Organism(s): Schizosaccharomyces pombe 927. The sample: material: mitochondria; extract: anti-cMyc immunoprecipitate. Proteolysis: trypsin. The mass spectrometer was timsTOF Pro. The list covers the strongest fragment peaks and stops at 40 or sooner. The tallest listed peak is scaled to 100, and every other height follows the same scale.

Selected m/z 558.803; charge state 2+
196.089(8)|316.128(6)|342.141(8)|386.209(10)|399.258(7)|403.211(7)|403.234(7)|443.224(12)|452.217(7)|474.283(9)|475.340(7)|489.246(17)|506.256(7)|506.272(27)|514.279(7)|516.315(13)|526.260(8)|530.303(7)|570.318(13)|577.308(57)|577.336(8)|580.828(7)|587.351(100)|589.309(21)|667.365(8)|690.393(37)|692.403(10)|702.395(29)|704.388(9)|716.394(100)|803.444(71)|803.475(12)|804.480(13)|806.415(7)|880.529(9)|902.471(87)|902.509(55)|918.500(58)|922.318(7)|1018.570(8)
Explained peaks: 403.234 = y(3)+; 516.315 = y(4)+; 587.351 = y(5)+; 716.394 = y(6)+; 902.471 = y(7)+; 386.209 = y(3)-NH3+; 570.318 = y(5)-NH3+; 443.224 = y(7)-NH3++
Rank 1: TLWEAIVER
Posterior probability: 0.99
Modifications: none | Formula: C51H81N13O15 | Bonds covered: 5 of 8 | Species: Schizosaccharomyces pombe | Observed mass: 1115.591 Da
Another precursor seems to contribute: TNVTLDWIR, charge 2, m/z 559.30; its peaks: 474.283 = y(3)+; 589.309 = y(4)+; 702.395 = y(5)+; 803.444 = y(6)+; 902.509 = y(7)+